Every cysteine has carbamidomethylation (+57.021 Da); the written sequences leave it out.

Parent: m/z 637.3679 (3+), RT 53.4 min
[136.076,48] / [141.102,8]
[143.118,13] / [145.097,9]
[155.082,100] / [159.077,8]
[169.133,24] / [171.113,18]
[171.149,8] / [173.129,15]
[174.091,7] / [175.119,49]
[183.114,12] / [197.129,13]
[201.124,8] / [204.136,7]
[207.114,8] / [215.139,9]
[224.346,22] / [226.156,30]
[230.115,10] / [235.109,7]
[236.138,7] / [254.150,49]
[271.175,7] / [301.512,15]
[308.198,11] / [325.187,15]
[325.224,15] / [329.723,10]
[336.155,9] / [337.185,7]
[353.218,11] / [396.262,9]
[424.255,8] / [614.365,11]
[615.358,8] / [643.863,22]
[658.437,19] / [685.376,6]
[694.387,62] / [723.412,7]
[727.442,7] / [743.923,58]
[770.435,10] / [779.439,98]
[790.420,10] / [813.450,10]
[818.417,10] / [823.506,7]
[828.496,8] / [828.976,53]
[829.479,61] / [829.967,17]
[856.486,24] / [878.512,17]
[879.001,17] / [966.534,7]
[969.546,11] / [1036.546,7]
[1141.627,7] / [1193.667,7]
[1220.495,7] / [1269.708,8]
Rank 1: GPVVAVTGAATGVGDLLTRR (fairly confident)
Modifications: none
Matched intensity: 72%
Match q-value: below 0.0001
Taxon: Streptomyces peucetius
Neutral mass: 1909.082 Da
Order taken from the database: G1-P2, A9-D15, L16-R19
Fragment matches:
175.119	y1
658.437	y5
329.723	y5^2+
615.358	y12^2+
643.863	y13^2+
694.387	y14^2+
743.923	y15^2+
779.439	y16^2+
828.976	y17^2+
878.512	y18^2+
155.082	b2
254.150	b3
353.218	b4
424.255	b5
813.450	y7-NH3
969.546	y9-NH3
1141.627	y11-NH3
685.376	y14-H2O^2+
770.435	y16-H2O^2+
236.138	b3-H2O
226.156	a3
325.224	a4
396.262	a5
143.118	VA-CO internal
159.077	TG internal
169.133	PV-CO internal
171.113	VA internal
173.129	VT-CO internal
183.114	VT-H2O internal
197.129	PV internal
201.124	VT internal
215.139	LT internal
230.115	TGA internal
829.479	y17^2+ 13C

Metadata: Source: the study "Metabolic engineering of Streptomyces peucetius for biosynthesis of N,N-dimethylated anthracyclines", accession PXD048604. Species sampled: Streptomyces peucetius subsp. caesius. The protease used was trypsin. Note that the data were acquired on Q Exactive HF with HCD fragmentation.